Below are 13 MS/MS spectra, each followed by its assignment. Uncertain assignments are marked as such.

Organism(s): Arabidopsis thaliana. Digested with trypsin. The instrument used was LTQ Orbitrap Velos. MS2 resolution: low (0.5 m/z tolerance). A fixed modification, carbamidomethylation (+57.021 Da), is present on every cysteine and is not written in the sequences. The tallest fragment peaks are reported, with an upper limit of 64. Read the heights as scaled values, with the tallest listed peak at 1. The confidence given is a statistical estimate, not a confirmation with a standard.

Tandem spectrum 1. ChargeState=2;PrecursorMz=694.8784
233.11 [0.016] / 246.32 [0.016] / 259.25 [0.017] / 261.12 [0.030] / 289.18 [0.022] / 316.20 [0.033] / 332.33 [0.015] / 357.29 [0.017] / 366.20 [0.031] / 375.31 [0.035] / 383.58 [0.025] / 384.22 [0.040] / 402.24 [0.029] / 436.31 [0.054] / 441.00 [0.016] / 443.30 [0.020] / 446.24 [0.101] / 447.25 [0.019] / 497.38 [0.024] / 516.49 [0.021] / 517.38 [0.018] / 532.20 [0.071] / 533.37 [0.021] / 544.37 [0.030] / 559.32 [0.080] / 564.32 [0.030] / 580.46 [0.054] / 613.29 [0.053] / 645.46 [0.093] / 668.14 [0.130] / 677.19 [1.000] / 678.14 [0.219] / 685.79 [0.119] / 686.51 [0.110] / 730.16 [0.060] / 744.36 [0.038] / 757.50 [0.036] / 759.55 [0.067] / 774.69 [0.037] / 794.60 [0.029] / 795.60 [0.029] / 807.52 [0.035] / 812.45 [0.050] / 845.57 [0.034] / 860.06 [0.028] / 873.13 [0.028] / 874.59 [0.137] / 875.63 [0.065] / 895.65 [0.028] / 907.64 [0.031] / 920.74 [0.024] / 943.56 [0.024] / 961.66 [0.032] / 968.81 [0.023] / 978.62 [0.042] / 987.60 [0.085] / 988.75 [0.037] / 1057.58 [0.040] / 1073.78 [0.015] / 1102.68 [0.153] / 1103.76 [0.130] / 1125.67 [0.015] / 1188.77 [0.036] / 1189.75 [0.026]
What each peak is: y2+ (261.12), y4+ (516.49), y9+ (987.60), b5+ (402.24), b7+ (544.37), b5-H2O+ (384.22), y5+ or b8+ (645.46), precursor-H2O++ (685.79), y9+ isotope (988.75)
Best hit: SVGSAAATVERVNK
Conf.: 0.90
Chemical formula: C57H101N19O21
Protein match: Uncharacterized protein (At2g10965, F4IRC9)
Position in protein: 140-153
Protein's organism: Arabidopsis thaliana

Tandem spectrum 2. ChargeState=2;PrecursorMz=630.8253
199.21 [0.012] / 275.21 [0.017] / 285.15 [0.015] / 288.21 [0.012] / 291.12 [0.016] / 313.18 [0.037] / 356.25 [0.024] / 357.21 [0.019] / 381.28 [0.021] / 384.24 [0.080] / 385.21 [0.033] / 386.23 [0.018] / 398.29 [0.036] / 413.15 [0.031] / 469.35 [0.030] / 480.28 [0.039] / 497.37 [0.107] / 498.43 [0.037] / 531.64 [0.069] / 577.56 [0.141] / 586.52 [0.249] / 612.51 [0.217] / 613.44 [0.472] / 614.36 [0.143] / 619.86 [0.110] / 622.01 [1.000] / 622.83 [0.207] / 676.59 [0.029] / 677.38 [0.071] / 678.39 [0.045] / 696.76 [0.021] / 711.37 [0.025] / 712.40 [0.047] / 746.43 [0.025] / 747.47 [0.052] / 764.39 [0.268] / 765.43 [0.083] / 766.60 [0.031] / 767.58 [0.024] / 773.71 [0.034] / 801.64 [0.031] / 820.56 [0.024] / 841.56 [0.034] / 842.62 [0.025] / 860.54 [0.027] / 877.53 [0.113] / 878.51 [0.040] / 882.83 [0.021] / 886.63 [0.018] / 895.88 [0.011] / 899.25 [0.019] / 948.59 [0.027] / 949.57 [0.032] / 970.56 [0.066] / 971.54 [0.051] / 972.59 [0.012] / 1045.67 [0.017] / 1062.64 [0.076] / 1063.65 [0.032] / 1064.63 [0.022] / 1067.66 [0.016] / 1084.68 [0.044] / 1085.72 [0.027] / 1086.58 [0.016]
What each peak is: y6+ (677.38), y7+ (764.39), y8+ (877.53), y9+ (948.59), y10+ (1062.64), b2+ (199.21), b3+ (313.18), b4+ (384.24), b5+ (497.37), b7+ (712.40), b8+ (841.56), b9+ (970.56), b10+ (1084.68), b11++ (586.52), y7-H2O+ (746.43), y7-NH3+ (747.47), y8-NH3+ (860.54), b5-NH3+ (480.28), b11-H2O++ (577.56), a4+ (356.25), a5+ (469.35), precursor-H2O++ (622.01), b5+ isotope (498.43), y7+ isotope (765.43), y8+ isotope (878.51), b9+ isotope (971.54), y10+ isotope (1063.65), b10+ isotope (1085.72)
Best hit: VVNALSKEENSA
Conf.: 0.99
Chemical formula: C52H89N15O21

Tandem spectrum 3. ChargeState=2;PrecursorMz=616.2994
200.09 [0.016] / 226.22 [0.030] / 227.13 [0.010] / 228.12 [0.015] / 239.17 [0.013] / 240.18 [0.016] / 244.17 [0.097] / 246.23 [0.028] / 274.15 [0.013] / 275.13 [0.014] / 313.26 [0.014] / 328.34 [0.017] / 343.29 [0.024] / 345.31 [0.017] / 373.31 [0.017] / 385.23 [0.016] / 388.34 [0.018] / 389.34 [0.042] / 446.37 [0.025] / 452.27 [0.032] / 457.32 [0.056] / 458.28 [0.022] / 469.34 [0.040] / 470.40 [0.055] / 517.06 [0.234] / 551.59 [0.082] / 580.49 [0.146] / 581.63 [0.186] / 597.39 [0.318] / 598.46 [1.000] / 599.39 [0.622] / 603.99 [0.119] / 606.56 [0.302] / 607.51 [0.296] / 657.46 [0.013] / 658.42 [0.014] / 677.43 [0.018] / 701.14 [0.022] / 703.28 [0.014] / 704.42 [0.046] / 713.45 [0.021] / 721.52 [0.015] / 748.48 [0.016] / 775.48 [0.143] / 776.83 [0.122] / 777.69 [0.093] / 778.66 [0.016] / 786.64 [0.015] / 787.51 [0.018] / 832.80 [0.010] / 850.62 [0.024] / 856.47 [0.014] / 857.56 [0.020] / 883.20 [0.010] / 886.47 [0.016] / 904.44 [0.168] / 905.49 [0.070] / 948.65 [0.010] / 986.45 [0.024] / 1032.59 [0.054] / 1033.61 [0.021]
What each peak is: y2+ (246.23), y4+ (446.37), y6+ (704.42), y7+ (775.48), y8+ (904.44), y9+ (1032.59), y9++ (517.06), b4+ (457.32), b8+ (857.56), b9+ (986.45), b4+ isotope (458.28), y8+ isotope (905.49), y9+ isotope (1033.61)
Best hit: AQKEAEEAEAR
Conf.: 0.99
Chemical formula: C49H82N16O21

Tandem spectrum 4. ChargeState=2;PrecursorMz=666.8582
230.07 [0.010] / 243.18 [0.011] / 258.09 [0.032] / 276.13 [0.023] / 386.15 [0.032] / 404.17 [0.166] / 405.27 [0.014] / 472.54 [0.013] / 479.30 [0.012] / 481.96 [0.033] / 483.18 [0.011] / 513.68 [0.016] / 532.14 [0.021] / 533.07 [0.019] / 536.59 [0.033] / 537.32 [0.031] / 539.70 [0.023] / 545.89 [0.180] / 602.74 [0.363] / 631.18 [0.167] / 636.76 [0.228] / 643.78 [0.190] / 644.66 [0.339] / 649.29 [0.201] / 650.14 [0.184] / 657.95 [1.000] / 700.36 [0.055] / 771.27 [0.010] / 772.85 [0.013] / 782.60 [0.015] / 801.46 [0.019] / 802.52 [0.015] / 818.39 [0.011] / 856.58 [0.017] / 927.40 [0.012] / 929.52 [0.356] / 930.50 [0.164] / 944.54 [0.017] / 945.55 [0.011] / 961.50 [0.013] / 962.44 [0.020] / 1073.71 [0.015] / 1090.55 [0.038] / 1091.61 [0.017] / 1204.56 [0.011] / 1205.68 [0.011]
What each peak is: y3+ (404.17), y4+ (532.14), y6+ (700.36), y9+ (1090.55), y9++ (545.89), b8+ (929.52), y3-H2O+ (386.15), precursor-H2O++ (657.95), y3+ isotope (405.27), b8+ isotope (930.50), y9+ isotope (1091.61)
Best hit: IEYARPAKPCK
Conf.: 0.99
Chemical formula: C59H97N17O16S

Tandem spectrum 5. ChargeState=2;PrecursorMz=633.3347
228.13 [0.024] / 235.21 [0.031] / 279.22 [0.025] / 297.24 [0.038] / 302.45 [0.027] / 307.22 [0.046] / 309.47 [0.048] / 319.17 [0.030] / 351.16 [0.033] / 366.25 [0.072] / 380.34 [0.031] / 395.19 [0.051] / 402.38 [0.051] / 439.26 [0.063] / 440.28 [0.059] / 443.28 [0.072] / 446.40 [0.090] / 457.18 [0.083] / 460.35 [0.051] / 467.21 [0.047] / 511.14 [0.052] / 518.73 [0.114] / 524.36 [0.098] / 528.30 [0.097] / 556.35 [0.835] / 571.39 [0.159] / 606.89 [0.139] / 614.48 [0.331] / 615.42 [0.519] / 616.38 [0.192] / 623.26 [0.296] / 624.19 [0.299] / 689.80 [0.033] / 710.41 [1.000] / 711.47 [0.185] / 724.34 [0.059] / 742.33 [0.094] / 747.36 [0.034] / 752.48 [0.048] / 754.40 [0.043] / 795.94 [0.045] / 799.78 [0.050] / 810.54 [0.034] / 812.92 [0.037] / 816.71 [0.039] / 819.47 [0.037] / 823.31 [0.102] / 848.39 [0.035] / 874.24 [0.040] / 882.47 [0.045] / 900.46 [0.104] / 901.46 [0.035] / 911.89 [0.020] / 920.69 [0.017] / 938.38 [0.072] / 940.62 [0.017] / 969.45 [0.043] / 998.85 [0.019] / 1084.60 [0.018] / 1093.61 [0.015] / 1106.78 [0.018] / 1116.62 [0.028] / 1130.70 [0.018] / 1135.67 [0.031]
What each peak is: y2+ (279.22), y3+ (366.25), y4+ (467.21), y5+ (524.36), y6+ (623.26), y7+ (710.41), y8+ (823.31), y9+ (938.38), b4+ (443.28), b5+ (556.35), b7+ (742.33), b9+ (900.46), b7-H2O+ (724.34), b9-H2O+ (882.47), b10-H2O+ (969.45), b11-H2O+ (1116.62), a5+ (528.30), precursor-H2O++ (624.19), y7+ isotope (711.47), b9+ isotope (901.46)
Best hit: DLVDLSVGTSFL
Conf.: 0.99
Chemical formula: C57H92N12O20

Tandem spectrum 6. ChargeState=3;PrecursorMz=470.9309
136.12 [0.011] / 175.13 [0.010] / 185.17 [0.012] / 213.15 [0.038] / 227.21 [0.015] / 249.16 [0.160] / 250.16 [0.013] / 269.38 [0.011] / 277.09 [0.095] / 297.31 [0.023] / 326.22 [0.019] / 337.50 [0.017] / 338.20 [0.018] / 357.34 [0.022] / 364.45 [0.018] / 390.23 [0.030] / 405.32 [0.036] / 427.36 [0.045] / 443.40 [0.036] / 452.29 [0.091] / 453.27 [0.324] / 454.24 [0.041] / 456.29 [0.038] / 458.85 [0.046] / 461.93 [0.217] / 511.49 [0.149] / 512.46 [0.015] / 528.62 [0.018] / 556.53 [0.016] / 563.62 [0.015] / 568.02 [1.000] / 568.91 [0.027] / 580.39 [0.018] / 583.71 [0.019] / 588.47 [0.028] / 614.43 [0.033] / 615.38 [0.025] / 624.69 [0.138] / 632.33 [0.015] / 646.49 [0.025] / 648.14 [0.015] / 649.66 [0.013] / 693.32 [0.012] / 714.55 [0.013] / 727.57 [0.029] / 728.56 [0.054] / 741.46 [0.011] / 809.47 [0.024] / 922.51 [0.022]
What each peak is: y5+ (646.49), y6+ (809.47), y6++ (405.32), y7+ (922.51), y7++ (461.93), y8++ (511.49), y9++ (568.02), y10++ (624.69), b2+ (277.09), b3+ (390.23), b9-H2O++ (588.47), a2+ (249.16)
Best hit: YLIVLYYQHAK
Conf.: 0.99
Chemical formula: C70H103N15O16
Protein match: Splicing factor 3B subunit 6-like protein (At5g12190, Q9FMP4)
Position in protein: 86-96
Protein's organism: Arabidopsis thaliana

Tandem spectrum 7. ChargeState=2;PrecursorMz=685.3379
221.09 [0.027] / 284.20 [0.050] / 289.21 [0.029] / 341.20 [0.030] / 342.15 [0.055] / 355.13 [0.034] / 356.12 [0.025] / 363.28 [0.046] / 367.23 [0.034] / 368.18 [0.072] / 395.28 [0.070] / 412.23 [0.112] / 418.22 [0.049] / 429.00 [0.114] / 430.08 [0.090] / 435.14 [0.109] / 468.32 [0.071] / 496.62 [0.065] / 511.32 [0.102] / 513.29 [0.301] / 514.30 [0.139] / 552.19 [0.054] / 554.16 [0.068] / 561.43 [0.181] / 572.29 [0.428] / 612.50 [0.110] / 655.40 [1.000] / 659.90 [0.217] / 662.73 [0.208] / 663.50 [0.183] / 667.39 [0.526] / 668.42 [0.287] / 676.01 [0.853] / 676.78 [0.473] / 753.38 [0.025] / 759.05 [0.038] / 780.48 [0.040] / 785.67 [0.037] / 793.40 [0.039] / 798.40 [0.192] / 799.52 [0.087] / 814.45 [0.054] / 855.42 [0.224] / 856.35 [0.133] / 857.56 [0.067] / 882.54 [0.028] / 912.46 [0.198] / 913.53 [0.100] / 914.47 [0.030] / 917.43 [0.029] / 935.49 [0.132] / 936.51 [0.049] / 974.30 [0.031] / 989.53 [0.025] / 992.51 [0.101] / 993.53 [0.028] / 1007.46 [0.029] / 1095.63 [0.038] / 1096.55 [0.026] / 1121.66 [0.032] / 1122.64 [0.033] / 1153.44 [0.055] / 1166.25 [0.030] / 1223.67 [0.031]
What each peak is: y8+ (992.51), y9+ (1121.66), y9++ (561.43), b9+ (1095.63), b10+ (1223.67), b10++ (612.50), y3-NH3+ (418.22), b6-H2O+ (667.39), a2+ (221.09), b4+ or y3+ (435.14), y4+ or b5+ (572.29), y6+ or b7+ (798.40), y7+ or b8+ (935.49), precursor-H2O++ (676.01), b6-H2O+ isotope (668.42), y8+ isotope (993.53), b9+ isotope (1096.55)
Best hit: TFEGHILHCQK
Conf.: 0.98
Chemical formula: C60H92N18O17S
Protein match: UBP1-associated protein 2A (UBA2A, Q9LES2)
Position in protein: 309-319
Protein's organism: Arabidopsis thaliana

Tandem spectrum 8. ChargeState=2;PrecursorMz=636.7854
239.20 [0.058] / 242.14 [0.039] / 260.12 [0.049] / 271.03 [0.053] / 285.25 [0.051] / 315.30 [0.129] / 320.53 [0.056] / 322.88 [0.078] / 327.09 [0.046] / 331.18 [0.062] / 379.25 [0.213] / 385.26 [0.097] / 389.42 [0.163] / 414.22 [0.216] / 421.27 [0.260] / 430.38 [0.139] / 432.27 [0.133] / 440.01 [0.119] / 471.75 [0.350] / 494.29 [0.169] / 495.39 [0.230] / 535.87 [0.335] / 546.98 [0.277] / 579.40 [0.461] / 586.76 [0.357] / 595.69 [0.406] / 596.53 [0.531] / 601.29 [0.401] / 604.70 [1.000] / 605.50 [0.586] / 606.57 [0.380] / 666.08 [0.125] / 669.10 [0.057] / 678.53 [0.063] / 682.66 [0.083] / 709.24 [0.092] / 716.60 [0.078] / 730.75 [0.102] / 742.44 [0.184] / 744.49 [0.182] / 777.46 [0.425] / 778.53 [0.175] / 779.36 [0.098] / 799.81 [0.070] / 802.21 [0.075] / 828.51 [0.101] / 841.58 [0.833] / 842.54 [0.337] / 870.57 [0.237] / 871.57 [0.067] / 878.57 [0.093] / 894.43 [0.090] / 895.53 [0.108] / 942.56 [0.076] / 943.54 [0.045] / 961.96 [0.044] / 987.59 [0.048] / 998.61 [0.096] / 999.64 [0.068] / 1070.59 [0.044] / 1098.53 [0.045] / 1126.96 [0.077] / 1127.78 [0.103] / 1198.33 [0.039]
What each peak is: y3+ (379.25), y4+ (494.29), y6+ (744.49), y7+ (841.58), y7++ (421.27), y8+ (942.56), y8++ (471.75), y10++ (535.87), y11++ (579.40), b3+ (260.12), b4+ (331.18), b5+ (432.27), b9+ (894.43), b11+ (1098.53), b3-H2O+ (242.14), b5-H2O+ (414.22), y7+ isotope (842.54), y8+ isotope (943.54)
Best hit: DSGATPIHDGM[Oxidation]R
Conf.: 0.99
Chemical formula: C50H81N17O20S
Protein match: Putative transcription elongation factor SPT5 homolog 1 (At4g08350, Q9STN3)
Position in protein: 796-807
Protein's organism: Arabidopsis thaliana

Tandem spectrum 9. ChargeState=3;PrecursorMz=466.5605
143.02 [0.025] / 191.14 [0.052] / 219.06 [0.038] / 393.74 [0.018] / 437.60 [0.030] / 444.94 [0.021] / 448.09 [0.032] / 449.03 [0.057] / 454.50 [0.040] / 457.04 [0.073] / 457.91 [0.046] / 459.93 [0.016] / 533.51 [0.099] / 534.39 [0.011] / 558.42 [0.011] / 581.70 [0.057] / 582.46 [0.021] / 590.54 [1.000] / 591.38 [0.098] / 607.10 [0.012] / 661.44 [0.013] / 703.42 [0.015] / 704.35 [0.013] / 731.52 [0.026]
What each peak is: y10++ (533.51), y11++ (590.54), y12+++ (437.60), b2+ (219.06), a2+ (191.14)
Best hit: SMNGKPM[Oxidation]GGSFLR
Conf.: 0.55
Other candidates: something else (confidence 0.45)

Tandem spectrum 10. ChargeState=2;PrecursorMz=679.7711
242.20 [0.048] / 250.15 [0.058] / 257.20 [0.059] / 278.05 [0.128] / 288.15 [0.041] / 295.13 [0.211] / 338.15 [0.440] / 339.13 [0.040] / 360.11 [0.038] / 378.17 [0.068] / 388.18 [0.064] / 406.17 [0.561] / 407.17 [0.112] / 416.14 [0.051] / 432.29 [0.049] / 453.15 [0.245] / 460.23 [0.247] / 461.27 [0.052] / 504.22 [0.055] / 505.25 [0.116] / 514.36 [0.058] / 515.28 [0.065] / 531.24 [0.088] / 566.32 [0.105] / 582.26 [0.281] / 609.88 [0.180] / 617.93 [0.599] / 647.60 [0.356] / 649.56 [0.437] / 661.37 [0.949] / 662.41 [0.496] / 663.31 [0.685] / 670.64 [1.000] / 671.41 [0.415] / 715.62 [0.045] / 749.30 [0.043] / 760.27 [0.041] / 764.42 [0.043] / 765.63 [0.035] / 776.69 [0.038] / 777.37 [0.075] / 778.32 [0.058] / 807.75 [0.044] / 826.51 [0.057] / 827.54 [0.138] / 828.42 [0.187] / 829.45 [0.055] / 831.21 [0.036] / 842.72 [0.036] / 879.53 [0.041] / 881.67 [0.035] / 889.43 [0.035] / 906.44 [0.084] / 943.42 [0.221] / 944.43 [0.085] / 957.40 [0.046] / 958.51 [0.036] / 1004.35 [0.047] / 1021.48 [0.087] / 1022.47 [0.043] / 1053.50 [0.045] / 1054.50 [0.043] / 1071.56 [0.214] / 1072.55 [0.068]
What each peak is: y3+ (453.15), y4+ (582.26), b5+ (515.28), b7+ (777.37), b8+ (906.44), b9+ (1053.50), y2-H2O+ (288.15), b7-NH3+ (760.27), a7+ (749.30), precursor-H2O++ (670.64)
Best hit: DGEVNM[Oxidation]DEFMR
Conf.: 0.90
Other candidates: DGENVM[Oxidation]DEFMR (confidence 0.05)
Chemical formula: C54H83N15O22S2

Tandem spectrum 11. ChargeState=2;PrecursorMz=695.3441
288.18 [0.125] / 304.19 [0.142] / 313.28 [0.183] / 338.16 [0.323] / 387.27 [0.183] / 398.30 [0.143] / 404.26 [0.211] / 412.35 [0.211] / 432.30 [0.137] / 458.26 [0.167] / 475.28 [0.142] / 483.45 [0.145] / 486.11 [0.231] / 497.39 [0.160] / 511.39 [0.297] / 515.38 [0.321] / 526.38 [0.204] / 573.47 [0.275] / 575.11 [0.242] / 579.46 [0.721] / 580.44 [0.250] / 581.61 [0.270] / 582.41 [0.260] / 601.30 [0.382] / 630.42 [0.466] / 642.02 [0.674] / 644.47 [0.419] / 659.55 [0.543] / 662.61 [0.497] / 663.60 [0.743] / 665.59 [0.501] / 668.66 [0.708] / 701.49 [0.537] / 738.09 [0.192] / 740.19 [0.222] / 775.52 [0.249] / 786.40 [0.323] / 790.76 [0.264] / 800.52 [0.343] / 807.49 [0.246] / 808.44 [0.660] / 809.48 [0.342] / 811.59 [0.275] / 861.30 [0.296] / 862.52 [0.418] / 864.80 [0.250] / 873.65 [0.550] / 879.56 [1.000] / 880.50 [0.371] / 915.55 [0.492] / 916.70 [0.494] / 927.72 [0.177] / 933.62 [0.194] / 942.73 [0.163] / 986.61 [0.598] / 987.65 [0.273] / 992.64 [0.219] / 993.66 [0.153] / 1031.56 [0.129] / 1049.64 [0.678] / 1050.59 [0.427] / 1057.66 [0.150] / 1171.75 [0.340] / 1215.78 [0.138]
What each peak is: y2+ (288.18), y4+ (515.38), y5+ (630.42), y6+ (701.49), y7+ (800.52), y8+ (915.55), y9+ (986.61), y10+ (1057.66), y11+ (1171.75), b4+ (404.26), b5+ (475.28), y4-H2O+ (497.39), b5-NH3+ (458.26), y3+ or b4-NH3+ (387.27), y9+ isotope (987.65)
Best hit: AM[Oxidation]NAADVADQVLR
Conf.: 0.99
Chemical formula: C56H96N18O21S

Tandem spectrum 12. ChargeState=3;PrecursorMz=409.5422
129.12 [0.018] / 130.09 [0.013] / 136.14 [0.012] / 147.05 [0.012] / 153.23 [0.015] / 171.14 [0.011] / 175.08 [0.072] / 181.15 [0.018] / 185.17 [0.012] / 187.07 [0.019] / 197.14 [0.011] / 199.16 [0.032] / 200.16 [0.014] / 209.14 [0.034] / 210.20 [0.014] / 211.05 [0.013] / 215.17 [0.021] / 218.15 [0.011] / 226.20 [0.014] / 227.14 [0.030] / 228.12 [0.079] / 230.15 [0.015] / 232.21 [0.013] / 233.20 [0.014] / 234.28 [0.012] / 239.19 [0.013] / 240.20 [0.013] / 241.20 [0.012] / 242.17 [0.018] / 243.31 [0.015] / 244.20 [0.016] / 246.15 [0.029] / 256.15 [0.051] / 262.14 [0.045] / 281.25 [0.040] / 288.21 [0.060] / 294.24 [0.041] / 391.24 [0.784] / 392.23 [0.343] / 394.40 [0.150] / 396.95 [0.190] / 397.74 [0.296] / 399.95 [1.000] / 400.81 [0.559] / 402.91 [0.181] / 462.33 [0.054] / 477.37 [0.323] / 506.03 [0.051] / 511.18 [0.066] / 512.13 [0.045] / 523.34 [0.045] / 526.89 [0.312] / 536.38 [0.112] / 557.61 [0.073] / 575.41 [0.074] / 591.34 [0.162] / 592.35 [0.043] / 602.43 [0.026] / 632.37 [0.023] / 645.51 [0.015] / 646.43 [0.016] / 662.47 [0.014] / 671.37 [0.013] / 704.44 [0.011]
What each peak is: y4+ (523.34), y8++ (477.37), b5+ (462.33), b6+ (575.41), b6++ (288.21), a3+ (246.15), y9++ or b10++ (526.89)
Best hit: SSVSTLEPHNR
Conf.: 0.90
Chemical formula: C50H83N17O19

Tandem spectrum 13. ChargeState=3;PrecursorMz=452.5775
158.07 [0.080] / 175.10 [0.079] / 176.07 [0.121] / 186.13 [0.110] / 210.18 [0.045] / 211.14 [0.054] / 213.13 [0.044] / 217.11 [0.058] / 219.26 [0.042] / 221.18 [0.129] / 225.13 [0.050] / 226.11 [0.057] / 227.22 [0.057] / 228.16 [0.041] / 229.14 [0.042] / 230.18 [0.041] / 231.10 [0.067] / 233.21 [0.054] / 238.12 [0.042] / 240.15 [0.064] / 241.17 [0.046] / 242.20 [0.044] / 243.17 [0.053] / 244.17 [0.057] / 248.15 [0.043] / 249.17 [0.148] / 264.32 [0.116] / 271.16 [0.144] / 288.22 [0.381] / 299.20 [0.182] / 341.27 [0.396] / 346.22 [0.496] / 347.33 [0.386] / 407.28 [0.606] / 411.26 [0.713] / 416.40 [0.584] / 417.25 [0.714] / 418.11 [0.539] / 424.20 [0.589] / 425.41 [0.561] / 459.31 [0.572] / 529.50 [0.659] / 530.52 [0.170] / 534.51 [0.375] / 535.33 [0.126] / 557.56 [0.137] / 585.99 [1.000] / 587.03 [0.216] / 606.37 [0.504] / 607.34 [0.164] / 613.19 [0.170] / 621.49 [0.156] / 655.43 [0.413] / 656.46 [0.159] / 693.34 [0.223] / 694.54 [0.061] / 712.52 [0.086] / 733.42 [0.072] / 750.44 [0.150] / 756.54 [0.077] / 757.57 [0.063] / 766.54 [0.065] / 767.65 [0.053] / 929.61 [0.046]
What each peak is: y1+ (175.10), y3+ (346.22), y4+ (459.31), y5+ (606.37), y8+ (929.61), y9++ (529.50), y10++ (585.99), y11++ (621.49), b2+ (186.13), b3+ (299.20), b7+ (750.44), b10++ (534.51), b7-NH3+ (733.42), a2+ or y1-NH3+ (158.07), a3+ or y2-H2O+ (271.16), y5+ isotope (607.34)
Best hit: NALKGEHFLGNR
Conf.: 0.99
Chemical formula: C59H94N20O17